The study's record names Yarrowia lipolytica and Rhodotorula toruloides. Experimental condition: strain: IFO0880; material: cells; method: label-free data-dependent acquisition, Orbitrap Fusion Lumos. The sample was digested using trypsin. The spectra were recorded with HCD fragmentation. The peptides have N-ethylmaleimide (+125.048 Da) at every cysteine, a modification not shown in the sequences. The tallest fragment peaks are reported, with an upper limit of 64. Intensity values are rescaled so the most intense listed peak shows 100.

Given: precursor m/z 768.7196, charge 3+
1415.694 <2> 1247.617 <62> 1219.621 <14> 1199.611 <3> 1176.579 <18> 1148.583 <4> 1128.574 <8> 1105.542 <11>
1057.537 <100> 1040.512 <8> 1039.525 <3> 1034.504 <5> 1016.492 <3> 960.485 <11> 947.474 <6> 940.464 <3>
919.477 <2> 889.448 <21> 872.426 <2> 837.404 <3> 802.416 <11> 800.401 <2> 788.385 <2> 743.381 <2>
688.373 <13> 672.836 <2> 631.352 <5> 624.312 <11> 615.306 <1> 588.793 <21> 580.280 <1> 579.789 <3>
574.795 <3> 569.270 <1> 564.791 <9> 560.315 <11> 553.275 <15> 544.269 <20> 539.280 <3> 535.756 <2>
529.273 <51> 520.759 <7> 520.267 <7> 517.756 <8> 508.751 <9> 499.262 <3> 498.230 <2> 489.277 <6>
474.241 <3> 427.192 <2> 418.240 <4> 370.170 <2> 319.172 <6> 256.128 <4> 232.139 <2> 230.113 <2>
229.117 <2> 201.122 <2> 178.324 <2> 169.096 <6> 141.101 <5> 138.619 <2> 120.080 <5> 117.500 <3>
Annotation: y2 +GR = 232.139, y3 +S = 319.172, y4 +V = 418.240, y5 +A = 489.277, y6 +A = 560.315, y7 +A = 631.352, y8 +G = 688.373, y9 +N = 802.416, y10 +S = 889.448, y11 +A = 960.485, y12 +P = 1057.537, y12++ = 529.273, y13 +A = 1128.574, y13++ = 564.791, y14 +A = 1199.611, b2 +DL = 229.117, b4 +NR = 499.262, b6 +PF = 743.381, b7 +G = 800.401, b8 +F = 947.474, b8++ = 474.241, b9 +S = 1034.504, b9++ = 517.756, b10 +A = 1105.542, b10++ = 553.275, b11 +A = 1176.579, b11++ = 588.793, b12 +A = 1247.617, b12++ = 624.312, b13++ +P = 672.836, b14 +A = 1415.694, b17++ +SNG = 837.404, y10-NH3 = 872.426, y12-H2O = 1039.525, y12-NH3 = 1040.512, y12-H2O++ = 520.267, y12-NH3++ = 520.759, b9-H2O = 1016.492, b9-H2O++ = 508.751, b10-H2O++ = 544.269, b11-H2O++ = 579.789, b11-NH3++ = 580.280, b12-H2O++ = 615.306, a2 = 201.122, a8 = 919.477, a11 = 1148.583, a12 = 1219.621, int(AP-CO) = 141.101, int(AP) = 169.096, int(SAA) = 230.113, int(PAS) = 256.128, int(PASN) = 370.170, int(PASNG) = 427.192, int(PASNGA) = 498.230, imm. F = 120.080
Putative peptide: DLNRPFGFSAAAPASNGAAAVSGR
Confidence in the match: 99%
Formula: C99H154N32O32
Calculated monoisotopic mass: 2303.1407 Da
Precursor error: -1.6 ppm
Matched intensity: 96%
Measured neutral mass: 2303.137 Da
Order not fixed by the main ion series: D1-L2, N3-R4, P5-F6, G23-R24